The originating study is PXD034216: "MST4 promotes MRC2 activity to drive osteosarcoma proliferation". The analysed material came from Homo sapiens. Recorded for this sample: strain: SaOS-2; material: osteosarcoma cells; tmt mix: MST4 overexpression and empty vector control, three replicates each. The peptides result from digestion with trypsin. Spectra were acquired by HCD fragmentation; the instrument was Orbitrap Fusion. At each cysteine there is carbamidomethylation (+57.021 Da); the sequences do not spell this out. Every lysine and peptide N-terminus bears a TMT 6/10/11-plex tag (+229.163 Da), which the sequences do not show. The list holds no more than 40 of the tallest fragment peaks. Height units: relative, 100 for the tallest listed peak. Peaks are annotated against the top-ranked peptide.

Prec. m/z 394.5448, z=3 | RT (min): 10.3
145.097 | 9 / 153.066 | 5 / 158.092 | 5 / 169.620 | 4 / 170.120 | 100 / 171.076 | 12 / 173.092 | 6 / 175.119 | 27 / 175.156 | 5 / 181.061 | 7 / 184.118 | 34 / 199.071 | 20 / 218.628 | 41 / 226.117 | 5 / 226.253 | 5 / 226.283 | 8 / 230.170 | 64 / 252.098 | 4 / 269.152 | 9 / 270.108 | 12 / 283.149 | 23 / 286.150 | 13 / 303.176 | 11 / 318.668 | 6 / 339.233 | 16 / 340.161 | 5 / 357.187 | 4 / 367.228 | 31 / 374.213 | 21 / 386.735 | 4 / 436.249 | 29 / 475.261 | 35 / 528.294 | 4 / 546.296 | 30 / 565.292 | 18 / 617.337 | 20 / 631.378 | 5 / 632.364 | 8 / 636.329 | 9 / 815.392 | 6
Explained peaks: 175.12 = y1, 303.18 = y2, 374.21 = y3, 475.26 = y4, 546.30 = y5, 617.34 = y6, 815.39 = y8, 367.23 = b1, 184.12 = b1^2, 436.25 = b2, 218.63 = b2^2, 565.29 = b3, 283.15 = b3^2, 636.33 = b4, 318.67 = b4^2, 158.09 = y1-NH3, 286.15 = y2-NH3, 357.19 = y3-NH3, 339.23 = a1, 145.10 = int AT-CO, 171.08 = int S[-18.0106]E-CO, 173.09 = int AT, 181.06 = int S[-18.0106]E-H2O, 199.07 = int S[-18.0106]E, 252.10 = int S[-18.0106]EA-H2O, 270.11 = int S[-18.0106]EA, 230.17 = cleaved tag
Leading candidate: HS[-18.0106]EAATAQR, probability 85%; alternatively HSE[-18.0106]AATAQR, probability 5%
Formula: C46[13C]4H81N16[15N]O16
Theoretical neutral mass: 1180.6152 Da
Share of listed intensity explained: 75%
Bonds covered: 8 of 8
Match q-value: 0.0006
Source protein: Heterogeneous nuclear ribonucleoprotein D0 (HNRNPD, Q14103)
Location: 86-94